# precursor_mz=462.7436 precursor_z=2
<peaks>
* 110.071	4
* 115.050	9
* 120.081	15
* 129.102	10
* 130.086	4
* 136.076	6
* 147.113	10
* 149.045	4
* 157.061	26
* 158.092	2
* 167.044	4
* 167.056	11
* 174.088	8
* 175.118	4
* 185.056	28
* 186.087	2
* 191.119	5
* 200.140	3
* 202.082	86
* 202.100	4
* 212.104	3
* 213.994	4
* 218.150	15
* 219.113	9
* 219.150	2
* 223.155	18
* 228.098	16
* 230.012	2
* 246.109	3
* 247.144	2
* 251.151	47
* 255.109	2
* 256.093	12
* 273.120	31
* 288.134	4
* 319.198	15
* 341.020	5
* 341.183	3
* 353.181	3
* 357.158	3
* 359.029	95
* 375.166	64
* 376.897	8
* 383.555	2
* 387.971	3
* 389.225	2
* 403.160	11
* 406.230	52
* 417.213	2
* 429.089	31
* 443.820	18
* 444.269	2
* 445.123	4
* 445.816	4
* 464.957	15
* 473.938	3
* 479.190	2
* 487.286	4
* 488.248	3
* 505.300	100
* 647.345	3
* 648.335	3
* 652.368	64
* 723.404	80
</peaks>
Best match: SNAFVSTAK
Certainty: firm, 99%
Modified residues: none
Calculated mass: 923.4712 Da
Precursor error: +1.5 ppm
Organism: Homo sapiens
Peaks accounted for: y1 (147.113), y2 (218.150), y3 (319.198), y4 (406.230), y5 (505.300), y6 (652.368), y7 (723.404), b2 (202.082), b3 (273.120), y1-H2O (129.102), y1-NH3 (130.086), y2-H2O (200.140), y5-H2O (487.286), b2-NH3 (185.056), b3-H2O (255.109), b3-NH3 (256.093), b4-NH3 (403.160), a2 (174.088), internal-NA-CO (158.092), internal-NA (186.087), internal-AF-CO (191.119), internal-AF (219.113), internal-FV-CO (219.150), internal-FV (247.144), imm. F (120.081)

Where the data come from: The sample analysed here came from Homo sapiens. Fragmentation: HCD.